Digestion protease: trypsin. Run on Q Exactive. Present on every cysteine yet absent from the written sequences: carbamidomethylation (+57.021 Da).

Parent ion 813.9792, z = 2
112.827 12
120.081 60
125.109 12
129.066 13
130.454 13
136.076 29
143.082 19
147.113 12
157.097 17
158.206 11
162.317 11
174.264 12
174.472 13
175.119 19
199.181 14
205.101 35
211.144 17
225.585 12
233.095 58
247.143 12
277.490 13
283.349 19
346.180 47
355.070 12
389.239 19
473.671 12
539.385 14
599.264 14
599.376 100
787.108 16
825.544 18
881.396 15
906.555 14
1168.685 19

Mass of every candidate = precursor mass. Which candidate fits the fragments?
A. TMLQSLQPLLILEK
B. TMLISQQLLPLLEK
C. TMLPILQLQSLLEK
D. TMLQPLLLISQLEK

The peptide is TMLISQQLLPLLEK (B). Totals of matched b and y ions: 5 for A, 7 for B, 4 for C and 4 for D.

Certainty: confident
Fragment matches: 147.113: y1; 205.101: a2; 211.144: internal LP; 233.095: b2; 346.180: b3; 389.239: y3; 599.376: y5; 825.544: y7; 1168.685: y10